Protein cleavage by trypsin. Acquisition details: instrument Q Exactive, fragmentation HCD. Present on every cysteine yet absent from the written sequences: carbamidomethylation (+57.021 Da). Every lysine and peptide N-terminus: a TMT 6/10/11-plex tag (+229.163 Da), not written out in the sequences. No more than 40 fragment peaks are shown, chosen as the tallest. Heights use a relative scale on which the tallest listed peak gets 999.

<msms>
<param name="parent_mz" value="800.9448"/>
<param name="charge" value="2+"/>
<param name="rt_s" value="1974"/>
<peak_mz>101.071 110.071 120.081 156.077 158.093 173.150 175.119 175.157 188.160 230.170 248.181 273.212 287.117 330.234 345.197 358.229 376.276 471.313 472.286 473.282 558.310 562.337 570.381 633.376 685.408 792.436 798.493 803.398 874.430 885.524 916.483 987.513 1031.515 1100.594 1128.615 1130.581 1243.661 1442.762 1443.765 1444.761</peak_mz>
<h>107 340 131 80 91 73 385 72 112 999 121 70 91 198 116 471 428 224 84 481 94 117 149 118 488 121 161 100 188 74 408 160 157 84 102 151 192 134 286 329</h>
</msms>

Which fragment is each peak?
- 175.119: y1
- 473.282: y4
- 803.398: y7
- 916.483: y8
- 1031.515: y9
- 1130.581: y10
- 1243.661: y11
- 358.229: b1
- 471.313: b2
- 570.381: b3
- 685.408: b4
- 798.493: b5
- 885.524: b6
- 1128.615: b8
- 158.093: y1-NH3
- 330.234: a1
- 792.436: precursor-NH3^2+
- 101.071: Imm-Q
- 230.170: cleaved tag

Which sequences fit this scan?
QLVDISQDNALR, 99%

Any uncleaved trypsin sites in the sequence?
Count: 0.

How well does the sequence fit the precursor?
We calculate m/z 800.9464, so the error is -2.0 ppm.

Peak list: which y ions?
y1, y4, y7, y8, y9, y10 and y11.

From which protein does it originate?
SH3 domain-binding glutamic acid-rich-like protein 3 (SH3BGRL3, Q9H299), residues 36 to 47.